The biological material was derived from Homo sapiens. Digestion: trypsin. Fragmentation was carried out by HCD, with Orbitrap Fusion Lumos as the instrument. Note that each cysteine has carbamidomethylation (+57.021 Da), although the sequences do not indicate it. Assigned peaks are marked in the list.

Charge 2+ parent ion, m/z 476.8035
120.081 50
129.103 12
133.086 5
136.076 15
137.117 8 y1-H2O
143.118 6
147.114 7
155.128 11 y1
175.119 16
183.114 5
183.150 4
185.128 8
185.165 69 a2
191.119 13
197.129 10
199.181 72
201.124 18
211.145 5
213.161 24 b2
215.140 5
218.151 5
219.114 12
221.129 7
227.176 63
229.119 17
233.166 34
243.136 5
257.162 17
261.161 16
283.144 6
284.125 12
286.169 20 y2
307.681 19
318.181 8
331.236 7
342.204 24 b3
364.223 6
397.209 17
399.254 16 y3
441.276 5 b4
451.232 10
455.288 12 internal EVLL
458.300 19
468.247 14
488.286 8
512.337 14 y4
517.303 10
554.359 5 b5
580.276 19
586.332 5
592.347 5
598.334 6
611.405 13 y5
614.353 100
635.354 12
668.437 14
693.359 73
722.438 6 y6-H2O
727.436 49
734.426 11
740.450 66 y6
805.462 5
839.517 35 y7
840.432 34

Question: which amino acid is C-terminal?
The residue is lysine (K).

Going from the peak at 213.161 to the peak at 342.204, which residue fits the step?
The difference is 129.043, which corresponds to glutamate (E), residue mass 129.043.

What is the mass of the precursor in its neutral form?
951.592 Da = 2 × (m/z − 1.00728).

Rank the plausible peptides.
* IVEVLLMK(+8)	99%

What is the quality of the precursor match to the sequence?
A theoretical m/z of 476.8032 puts the error at +0.7 ppm.

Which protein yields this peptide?
RNA-binding motif protein, X chromosome (RBMX, P38159), residues 34 to 41 (not unique: other genes encoding it, 1).

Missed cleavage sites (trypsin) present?
No, none.